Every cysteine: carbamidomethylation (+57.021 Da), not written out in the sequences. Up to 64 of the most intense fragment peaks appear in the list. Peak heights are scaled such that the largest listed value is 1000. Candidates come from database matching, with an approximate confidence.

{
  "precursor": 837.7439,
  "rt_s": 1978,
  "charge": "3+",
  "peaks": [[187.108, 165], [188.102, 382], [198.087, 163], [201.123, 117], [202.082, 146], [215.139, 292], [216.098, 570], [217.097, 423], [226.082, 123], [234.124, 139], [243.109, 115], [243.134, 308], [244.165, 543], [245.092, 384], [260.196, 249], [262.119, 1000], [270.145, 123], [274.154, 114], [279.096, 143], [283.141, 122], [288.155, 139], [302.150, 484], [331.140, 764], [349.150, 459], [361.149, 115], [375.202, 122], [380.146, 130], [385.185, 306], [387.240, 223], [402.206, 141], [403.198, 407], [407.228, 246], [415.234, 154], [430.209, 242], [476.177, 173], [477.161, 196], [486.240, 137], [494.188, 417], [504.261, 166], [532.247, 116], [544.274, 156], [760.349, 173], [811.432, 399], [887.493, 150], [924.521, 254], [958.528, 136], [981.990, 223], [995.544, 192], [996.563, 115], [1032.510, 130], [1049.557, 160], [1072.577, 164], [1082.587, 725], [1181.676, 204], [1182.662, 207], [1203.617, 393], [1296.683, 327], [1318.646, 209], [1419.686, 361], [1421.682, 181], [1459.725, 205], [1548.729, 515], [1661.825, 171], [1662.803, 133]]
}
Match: FNSVTPGFIETDMNANLK(+27.99)DELK (unlikely)
Observed mass: 2510.210 Da
Peak labels: 260.196 [y(2)], 504.261 [y(4)], 887.493 [y(7)], 958.528 [y(8)], 1072.577 [y(9)], 1203.617 [y(10)], 1318.646 [y(11)], 1419.686 [y(12)], 1548.729 [y(13)], 1661.825 [y(14)], 981.990 [y(17)²⁺], 1032.510 [y(18)²⁺], 262.119 [b(2)], 349.150 [b(3)], 245.092 [b(2)-NH3], 331.140 [b(3)-H2O], 430.209 [b(4)-H2O], 532.247 [b(5)-NH3], 234.124 [a(2)], 270.145 [internal SVT-H2O], 288.155 [internal SVT], 302.150 [internal PGF], 403.198 [internal TPGF], 415.234 [internal PGFI]

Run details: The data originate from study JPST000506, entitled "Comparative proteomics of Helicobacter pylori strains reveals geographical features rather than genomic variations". The sample: organism: Helicobacter pylori. Digestion enzyme: trypsin.